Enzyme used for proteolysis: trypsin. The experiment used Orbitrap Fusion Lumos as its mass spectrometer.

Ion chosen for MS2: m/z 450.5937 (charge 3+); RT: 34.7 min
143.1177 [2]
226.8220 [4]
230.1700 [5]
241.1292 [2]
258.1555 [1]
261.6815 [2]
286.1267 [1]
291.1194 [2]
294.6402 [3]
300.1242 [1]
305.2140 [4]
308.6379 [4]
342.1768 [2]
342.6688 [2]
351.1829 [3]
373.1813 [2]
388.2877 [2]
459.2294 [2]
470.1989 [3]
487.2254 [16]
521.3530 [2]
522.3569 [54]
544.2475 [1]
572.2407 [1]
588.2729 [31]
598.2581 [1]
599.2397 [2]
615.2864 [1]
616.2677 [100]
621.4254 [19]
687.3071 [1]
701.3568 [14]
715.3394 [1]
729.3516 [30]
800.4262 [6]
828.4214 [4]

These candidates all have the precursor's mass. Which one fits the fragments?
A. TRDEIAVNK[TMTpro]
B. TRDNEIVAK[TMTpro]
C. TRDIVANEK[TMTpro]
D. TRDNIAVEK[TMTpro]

Choice B, TRDNEIVAK[TMTpro]. Matching b and y ions: 2 for A, 10 for B, 2 for C and 3 for D.

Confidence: very high, 99%
Peak assignments:
ion	m/z
b2-NH3	241.13
b2	258.16
y2(2+)	261.68
b5-NH3(2+)	300.12
whole tag	305.21
b5(2+)	308.64
b3	373.18
a4	459.23
b4-NH3	470.20
b4	487.23
y2	522.36
a5	588.27
b5-H2O	598.26
b5-NH3	599.24
b5	616.27
y3	621.43
a6	701.36
b6	729.35
a7	800.43
b7	828.42